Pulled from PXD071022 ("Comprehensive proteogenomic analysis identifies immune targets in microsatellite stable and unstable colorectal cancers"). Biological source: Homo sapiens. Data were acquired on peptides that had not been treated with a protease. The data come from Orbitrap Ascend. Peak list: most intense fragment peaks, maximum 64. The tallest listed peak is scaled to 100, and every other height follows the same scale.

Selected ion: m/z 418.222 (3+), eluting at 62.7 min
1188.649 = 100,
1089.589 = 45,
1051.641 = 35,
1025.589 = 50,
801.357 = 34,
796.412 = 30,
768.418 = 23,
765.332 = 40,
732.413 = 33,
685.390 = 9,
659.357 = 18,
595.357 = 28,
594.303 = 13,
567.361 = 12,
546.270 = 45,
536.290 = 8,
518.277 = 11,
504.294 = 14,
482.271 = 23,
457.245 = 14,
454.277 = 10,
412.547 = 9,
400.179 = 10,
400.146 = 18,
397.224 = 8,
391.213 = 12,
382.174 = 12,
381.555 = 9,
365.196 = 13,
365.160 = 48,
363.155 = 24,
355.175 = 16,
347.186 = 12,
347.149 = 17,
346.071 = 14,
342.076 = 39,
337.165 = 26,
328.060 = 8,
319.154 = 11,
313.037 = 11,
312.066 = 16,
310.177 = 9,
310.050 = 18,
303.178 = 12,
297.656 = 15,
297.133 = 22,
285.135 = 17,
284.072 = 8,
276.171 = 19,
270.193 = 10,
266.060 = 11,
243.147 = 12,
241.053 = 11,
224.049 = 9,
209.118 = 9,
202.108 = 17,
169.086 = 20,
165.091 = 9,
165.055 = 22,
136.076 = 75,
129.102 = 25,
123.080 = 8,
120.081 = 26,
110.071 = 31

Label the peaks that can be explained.
y2 (310.18), y3 (457.25), y4 (594.30), y4^2 (297.66), b2 (270.19), b3^2 (209.12), b4 (546.27), b5 (659.36), b6 (796.41), b8^2 (536.29), b4-CH4SO (482.27), b5-CH4SO (595.36), b6-CH4SO (732.41), a4 (518.28), a6 (768.42), precursor-NH3^3 (412.55), imm H (110.07), imm F (120.08), imm Y (136.08)

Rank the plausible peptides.
RLM(ox)ELHFKY - 99%